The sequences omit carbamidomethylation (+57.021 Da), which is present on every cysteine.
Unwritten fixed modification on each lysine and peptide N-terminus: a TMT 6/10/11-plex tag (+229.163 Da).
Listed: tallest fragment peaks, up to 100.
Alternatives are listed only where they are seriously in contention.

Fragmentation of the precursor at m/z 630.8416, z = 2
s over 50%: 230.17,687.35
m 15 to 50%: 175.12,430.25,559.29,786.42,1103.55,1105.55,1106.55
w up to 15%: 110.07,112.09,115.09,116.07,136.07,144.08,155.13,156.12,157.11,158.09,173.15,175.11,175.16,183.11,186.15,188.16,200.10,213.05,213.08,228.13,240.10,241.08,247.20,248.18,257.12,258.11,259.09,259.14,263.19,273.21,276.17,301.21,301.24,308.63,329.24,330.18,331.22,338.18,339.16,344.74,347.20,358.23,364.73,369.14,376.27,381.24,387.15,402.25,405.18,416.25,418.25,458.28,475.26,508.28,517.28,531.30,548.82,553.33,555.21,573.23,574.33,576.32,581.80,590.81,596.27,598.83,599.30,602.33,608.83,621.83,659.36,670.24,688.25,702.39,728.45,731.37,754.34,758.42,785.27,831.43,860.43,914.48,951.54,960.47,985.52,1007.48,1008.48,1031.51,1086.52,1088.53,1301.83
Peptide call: AEEQVQATR
Confidence in the match: 0.99
PTMs: only the fixed ones
Chemical formula: C49[13C]4H90N15[15N]O19
Calculated mass: 1259.6673 Da
Matched intensity: 50%
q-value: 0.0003
Protein: Tax1-binding protein 1 (TAX1BP1, Q86VP1)
Protein's organism: Homo sapiens
Measured neutral mass: 1259.669 Da
Stretches of unproven order: none
Interpreted peaks: 175.12 y1+ | 276.17 y2+ | 347.20 y3+ | 475.26 y4+ | 574.33 y5+ | 702.39 y6+ | 831.43 y7+ | 960.47 y8+ | 301.21 b1+ | 430.25 b2+ | 559.29 b3+ | 687.35 b4+ | 786.42 b5+ | 914.48 b6+ | 985.52 b7+ | 157.11 y1-H2O+ | 158.09 y1-NH3+ | 259.14 y2-NH3+ | 330.18 y3-NH3+ | 273.21 a1+ | 402.25 a2+ | 531.30 a3+ | 659.36 a4+ | 758.42 a5+ | 621.83 precursor-H2O++ | 369.14 internal EEQ-H2O | 387.15 internal EEQ | 112.09 R-NH3 immonium | 230.17 tag ion

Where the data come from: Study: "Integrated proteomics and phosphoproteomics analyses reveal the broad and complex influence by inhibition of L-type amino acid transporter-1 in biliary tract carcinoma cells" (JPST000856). This sample is of Homo sapiens origin. Sample conditions: strain: HuCCT1; material: biliary tract cancer cells; extract: whole proteome. The digestion used trypsin. Run on Q Exactive.